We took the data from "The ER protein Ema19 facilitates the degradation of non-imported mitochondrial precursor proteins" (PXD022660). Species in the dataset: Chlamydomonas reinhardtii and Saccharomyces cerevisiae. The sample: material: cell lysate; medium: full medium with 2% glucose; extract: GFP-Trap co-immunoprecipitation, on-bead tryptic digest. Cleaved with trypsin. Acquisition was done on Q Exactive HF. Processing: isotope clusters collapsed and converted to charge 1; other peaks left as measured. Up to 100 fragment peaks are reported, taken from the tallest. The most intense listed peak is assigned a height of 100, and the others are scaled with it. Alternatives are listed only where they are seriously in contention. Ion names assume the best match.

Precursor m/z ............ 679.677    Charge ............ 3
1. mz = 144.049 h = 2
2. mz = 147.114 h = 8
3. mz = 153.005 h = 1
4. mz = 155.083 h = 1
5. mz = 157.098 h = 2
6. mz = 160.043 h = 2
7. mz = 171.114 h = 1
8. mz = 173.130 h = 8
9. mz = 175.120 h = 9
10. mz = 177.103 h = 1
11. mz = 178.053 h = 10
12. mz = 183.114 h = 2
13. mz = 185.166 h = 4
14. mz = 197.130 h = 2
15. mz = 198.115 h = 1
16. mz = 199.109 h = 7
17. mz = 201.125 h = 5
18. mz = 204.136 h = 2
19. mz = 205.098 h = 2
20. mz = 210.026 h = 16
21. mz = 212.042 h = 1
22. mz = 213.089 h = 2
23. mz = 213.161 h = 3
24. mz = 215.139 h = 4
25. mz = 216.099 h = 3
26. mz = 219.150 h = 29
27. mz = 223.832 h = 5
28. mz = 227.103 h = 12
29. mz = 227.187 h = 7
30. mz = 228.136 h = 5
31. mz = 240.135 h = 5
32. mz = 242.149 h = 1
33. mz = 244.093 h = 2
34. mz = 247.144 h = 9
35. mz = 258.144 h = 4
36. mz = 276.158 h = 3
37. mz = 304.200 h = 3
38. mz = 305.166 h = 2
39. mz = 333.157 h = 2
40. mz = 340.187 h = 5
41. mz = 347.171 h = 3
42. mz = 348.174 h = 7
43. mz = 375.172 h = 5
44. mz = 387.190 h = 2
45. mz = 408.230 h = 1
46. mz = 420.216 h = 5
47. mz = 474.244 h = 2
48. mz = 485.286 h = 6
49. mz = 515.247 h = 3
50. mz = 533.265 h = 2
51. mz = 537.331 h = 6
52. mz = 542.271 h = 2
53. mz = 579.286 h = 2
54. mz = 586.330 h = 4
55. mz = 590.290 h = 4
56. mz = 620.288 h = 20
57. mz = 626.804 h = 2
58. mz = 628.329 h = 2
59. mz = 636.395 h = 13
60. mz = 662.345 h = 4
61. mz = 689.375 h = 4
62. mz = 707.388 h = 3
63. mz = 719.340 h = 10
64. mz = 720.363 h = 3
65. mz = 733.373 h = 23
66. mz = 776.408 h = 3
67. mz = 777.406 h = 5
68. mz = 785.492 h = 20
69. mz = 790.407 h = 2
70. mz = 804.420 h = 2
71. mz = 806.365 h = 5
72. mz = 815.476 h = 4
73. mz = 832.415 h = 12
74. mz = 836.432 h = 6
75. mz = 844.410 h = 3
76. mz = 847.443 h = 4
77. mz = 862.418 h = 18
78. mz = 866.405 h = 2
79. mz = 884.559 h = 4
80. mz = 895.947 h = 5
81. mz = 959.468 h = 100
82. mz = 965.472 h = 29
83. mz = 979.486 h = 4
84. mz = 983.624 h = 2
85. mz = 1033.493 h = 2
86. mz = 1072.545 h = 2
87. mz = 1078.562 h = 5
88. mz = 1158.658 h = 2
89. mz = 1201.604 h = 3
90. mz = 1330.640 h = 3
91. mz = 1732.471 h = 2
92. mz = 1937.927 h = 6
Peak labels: 147.114 -> y1 +K; 276.158 -> y2 +E; 533.265 -> y4 +QE; 620.288 -> y5 +S; 733.373 -> y6 +L; 862.418 -> y7 +E; 959.468 -> y8 +P; 1072.545 -> y9 +I; 1201.604 -> y10 +E; 1330.640 -> y11 +E; 895.947 -> y16 2+; 1937.927 -> y17 +F; 247.144 -> b2 +VF; 579.286 -> b6; 707.388 -> b7 +K; 836.432 -> b8 +E; 965.472 -> b9 +E; 1078.562 -> b10 +I; 258.144 -> y2-H2O; 387.190 -> y3-H2O; 515.247 -> y4-H2O; 844.410 -> y7-H2O; 689.375 -> b7-H2O; 474.244 -> b9-H2O 2+; 219.150 -> a2; 173.130 -> internal LS-CO; 177.103 -> internal FG-CO; 183.114 -> internal LS-H2O; 199.109 -> internal PE-CO; 201.125 -> internal LS; 205.098 -> internal FG; 216.099 -> internal SQ; 227.103 -> internal PE; 333.157 -> internal GFGA; 340.187 -> internal EIP
Sequence: VFGFGAKEEIPELSQEEK, confident
Modified residues: none; Elemental formula: C92H141N21O31; Share of listed intensity explained: 58%; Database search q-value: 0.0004; From protein: IML2-like protein YKR018C (YKR018C, P36114); Residues: 4-21; Species: Saccharomyces cerevisiae; Observed mass: 2036.009 Da; Stretches of unproven order: G3-A6, Q15-E16